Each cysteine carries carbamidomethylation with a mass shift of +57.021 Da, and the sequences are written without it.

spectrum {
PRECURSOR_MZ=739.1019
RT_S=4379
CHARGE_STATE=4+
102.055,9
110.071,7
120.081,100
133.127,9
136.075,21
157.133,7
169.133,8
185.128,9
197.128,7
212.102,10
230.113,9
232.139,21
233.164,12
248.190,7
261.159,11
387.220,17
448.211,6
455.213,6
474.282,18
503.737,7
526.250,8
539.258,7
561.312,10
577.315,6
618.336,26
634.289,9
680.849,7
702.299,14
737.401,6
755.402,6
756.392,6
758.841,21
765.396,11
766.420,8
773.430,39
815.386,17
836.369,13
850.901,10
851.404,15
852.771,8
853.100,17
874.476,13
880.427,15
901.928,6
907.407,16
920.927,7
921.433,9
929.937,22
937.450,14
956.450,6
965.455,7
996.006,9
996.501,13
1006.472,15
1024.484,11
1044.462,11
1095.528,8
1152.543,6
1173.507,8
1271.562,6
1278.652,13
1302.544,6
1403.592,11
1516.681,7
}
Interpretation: RAFVSGFDGSAGTAIITEEHAAMWTDGR [0.99]
PTMs: none | Precursor error: -1.3 ppm | Intensity explained: 67% | Protein's organism: Homo sapiens | Measured neutral mass: 2952.378 Da | Order not shown by the fragments: R1-V4, A22-M23, T25-D26, G27-R28
Peak labels:
120.081  imm F
618.336  b6
929.937  y17(2+)
758.841  y13(2+)
232.139  y2
474.282  b4
815.386  y14(2+)
907.407  y8
851.404  y15(2+) 13C
880.427  b8
1006.472  b10-H2O
702.299  y12(2+)
937.450  b9
836.369  y7
1403.592  y12
765.396  b7
1044.462  y9
1024.484  b10
561.312  b5
212.102  int(AGT-H2O)
850.901  y15(2+)
185.128  int(AI)
230.113  int(AGT)
634.289  y5
921.433  y17-NH3(2+)
102.055  imm E
1173.507  y10
1095.528  b11
920.927  y17-H2O(2+)
110.071  imm H
965.455  y18(2+)
503.737  b10-H2O(2+)
157.133  int(AI-CO)
539.258  b11-H2O(2+)
1516.681  y13
737.401  a7
956.450  y18-H2O(2+)
1302.544  y11
1152.543  b12
448.211  y4

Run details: The origin of the sample is Homo sapiens. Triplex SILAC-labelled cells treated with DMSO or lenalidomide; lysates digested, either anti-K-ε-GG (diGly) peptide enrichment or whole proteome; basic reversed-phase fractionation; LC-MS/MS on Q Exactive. Sample conditions: extract: whole proteome; method: triplex SILAC (light/medium/heavy), basic reversed-phase fractionation, Q Exactive; silac mix: light lenalidomide 1 uM, medium lenalidomide 10 uM, heavy DMSO; fraction: 12. Protease for the digest: trypsin. Note that fragmentation was by HCD.